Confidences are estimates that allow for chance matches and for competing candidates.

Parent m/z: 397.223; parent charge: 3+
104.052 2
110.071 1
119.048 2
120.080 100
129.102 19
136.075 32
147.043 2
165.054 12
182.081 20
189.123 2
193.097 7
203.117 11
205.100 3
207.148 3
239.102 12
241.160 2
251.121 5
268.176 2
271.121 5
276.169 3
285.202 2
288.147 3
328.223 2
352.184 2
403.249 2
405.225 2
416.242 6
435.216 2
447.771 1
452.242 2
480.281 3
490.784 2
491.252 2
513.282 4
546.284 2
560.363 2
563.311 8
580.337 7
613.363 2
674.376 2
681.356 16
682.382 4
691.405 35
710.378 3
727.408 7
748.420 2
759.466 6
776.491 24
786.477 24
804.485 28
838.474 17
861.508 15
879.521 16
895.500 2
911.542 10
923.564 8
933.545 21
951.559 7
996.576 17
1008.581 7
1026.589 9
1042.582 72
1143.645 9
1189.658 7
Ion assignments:
182.081  y(1) +Y
239.102  y(2) +G
352.184  y(3) +I
480.281  y(4) +K
911.542  y(7) +RKF
1042.582  y(8) +M
435.216  b(3) +FMR
563.311  b(4) +K
710.378  b(5) +F
838.474  b(6) +K
951.559  b(7) +I
1008.581  b(8) +G
513.282  y(8)-NH3²⁺
546.284  b(4)-NH3
933.545  b(7)-H2O
251.121  a(2)
682.382  a(5)
923.564  a(7)
1189.658  prec
276.169  internal-KF
285.202  internal-RK
288.147  internal-MR
416.242  internal-MRK
560.363  internal-RKFK
104.052  imm M
120.080  imm F
136.075  imm Y
Sequences that fit: {"FMRKFKIGY": "very high, 99%"}
Modified residues: none
Formula: C58H88N14O11S
Theoretical neutral mass: 1188.6478 Da
Share of listed intensity explained: 54%
Bond coverage: 8 of 8
Neutral mass: 1188.647 Da

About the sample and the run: Experimental condition: organism: Homo sapiens infected with Mycobacterium bovis BCG; strain: THP-1; material: macrophage-like cells (PMA-differentiated); treatment: infection with BCG-GFP; extract: HLA class I-bound peptides (W6/32 immunoprecipitation); fraction: pooled even HPLC fractions. Data were acquired on peptides that had not been treated with a protease. What were the spectra measured on? Orbitrap Fusion Lumos.